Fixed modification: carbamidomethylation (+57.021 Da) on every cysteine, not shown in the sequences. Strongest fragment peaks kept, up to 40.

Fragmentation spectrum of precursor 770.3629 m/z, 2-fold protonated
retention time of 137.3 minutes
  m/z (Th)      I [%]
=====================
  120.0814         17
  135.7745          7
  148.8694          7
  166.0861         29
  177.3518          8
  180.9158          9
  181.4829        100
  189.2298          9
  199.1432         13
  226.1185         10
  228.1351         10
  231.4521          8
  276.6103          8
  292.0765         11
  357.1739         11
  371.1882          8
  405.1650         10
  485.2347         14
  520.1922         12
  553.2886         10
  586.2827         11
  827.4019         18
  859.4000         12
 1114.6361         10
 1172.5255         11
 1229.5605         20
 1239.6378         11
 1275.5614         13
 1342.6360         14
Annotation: 120.0814 (immonium F); 166.0861 (y1); 228.1351 (b3); 357.1739 (b4); 405.1650 (internal-ICM); 485.2347 (b5); 520.1922 (internal-CMLD); 586.2827 (b6); 859.4000 (b8); 1275.5614 (b12)
Best match: GGIEQTICMLDGVF
Conf.: very high
Close rivals: none in contention
Elemental formula: C66H106N16O22S2; Precursor error: +0.2 ppm; Explained intensity: 32%; From protein: Asparagine synthetase [glutamine-hydrolyzing] (ASNS, P08243); Position in protein: 108-121; Neutral mass: 1538.711 Da; Termini: one end was not made by the enzyme; Stretches of unproven order: G1-I3, I7-C8, M9-G12

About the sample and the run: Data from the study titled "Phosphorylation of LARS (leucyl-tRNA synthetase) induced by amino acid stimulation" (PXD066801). Species sampled: Homo sapiens. The sample: strain: HEK293T; material: cells; genotype: overexpression of FLAG-tagged LARS; extract: anti-FLAG affinity purification, in-gel digest of LARS band. Digestion was done with trypsin. Instrument of acquisition: Orbitrap Eclipse.